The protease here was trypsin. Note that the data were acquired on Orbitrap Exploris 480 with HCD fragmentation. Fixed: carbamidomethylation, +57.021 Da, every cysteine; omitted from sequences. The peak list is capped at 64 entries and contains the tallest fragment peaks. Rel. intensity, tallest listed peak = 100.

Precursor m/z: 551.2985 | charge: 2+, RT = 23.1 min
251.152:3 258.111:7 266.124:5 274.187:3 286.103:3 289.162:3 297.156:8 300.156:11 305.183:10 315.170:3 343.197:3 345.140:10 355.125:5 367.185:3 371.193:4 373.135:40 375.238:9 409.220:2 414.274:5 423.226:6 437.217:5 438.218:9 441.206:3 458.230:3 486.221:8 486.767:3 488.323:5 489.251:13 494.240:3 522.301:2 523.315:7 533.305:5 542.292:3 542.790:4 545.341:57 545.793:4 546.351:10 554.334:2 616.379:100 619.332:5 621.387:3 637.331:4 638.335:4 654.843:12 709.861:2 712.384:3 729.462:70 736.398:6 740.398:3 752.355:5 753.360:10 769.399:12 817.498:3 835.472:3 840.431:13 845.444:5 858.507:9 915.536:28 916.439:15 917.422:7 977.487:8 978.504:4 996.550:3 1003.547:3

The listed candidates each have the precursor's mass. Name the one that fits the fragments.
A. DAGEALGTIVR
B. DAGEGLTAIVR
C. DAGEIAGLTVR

(C)
Match counts for b and y ions: 7 for A, 5 for B and 10 for C.

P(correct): 99%
Ions assigned:
258.111  internal AGE
274.187  y2
300.156  internal GEI
343.197  internal AGLT
345.140  a4
355.125  b4-H2O
371.193  internal AGEI
373.135  b4
375.238  y3
486.221  b5
488.323  y4
542.292  precursor-H2O++
542.790  precursor-NH3++
545.341  y5
616.379  y6
729.462  y7
858.507  y8
915.536  y9